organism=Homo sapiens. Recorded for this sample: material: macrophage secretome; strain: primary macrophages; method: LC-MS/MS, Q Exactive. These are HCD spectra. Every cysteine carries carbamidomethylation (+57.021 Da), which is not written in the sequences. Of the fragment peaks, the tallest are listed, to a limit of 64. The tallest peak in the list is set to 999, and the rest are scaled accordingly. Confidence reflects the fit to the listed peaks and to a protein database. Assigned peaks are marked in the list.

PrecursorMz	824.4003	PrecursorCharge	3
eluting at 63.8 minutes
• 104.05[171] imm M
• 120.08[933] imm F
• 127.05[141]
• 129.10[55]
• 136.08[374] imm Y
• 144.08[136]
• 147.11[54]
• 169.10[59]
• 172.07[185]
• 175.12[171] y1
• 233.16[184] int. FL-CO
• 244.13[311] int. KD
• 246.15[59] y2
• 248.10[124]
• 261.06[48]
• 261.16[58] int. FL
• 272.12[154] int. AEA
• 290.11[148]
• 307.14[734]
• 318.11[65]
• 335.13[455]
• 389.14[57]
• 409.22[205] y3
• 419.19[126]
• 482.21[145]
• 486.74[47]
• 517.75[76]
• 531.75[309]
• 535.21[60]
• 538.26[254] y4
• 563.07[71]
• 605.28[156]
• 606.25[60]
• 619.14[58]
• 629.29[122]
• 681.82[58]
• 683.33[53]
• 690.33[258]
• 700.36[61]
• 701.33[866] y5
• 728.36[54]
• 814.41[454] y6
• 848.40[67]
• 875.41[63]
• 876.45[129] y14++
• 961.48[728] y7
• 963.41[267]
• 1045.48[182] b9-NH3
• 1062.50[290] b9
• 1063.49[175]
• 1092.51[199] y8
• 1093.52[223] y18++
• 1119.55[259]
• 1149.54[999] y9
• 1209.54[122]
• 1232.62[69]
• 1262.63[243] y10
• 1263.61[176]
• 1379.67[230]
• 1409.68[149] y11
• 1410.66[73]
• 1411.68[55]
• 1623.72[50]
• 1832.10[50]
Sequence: [Carbamyl]-KNYAEAKDVFLGMFLYEYAR
Confidence in the match: fairly confident
Competing matches: none close
Precursor error: -8.1 ppm | Share of listed intensity explained: 57% | Bonds covered: 13 of 19 | Protein match: Albumin (ALB, P02768) | Organism: Homo sapiens | Order not shown by the fragments: K1-N2, Y3-A6, K7-V9